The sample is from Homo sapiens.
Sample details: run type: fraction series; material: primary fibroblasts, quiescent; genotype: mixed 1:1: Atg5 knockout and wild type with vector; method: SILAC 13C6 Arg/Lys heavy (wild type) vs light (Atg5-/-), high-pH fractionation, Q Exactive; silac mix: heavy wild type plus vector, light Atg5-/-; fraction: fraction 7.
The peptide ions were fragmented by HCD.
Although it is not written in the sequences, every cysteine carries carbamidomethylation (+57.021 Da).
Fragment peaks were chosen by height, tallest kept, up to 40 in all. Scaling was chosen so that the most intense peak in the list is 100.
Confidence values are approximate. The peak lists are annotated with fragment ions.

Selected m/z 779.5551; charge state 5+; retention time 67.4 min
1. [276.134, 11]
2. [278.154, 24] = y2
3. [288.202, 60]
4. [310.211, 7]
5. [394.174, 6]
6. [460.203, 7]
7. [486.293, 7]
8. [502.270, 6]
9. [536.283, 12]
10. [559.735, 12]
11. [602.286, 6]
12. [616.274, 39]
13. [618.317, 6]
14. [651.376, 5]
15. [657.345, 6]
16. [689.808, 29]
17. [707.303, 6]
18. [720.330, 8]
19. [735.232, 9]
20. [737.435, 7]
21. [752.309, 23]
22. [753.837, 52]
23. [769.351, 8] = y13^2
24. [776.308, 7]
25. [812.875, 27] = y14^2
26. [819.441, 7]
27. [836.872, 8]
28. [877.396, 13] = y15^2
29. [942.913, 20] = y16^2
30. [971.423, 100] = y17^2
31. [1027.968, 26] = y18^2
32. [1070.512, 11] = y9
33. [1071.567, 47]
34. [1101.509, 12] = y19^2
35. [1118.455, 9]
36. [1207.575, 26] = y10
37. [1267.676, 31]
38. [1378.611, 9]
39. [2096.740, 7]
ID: ERFRCPEALFQ(+0.98)PCFLGMESCGIHETTFNSIMK - tentative / ERFRCPEALFQPCFLGMESCGIHETTFNSIMK with an M+1 precursor - speculative
Observed mass: 3892.739 Da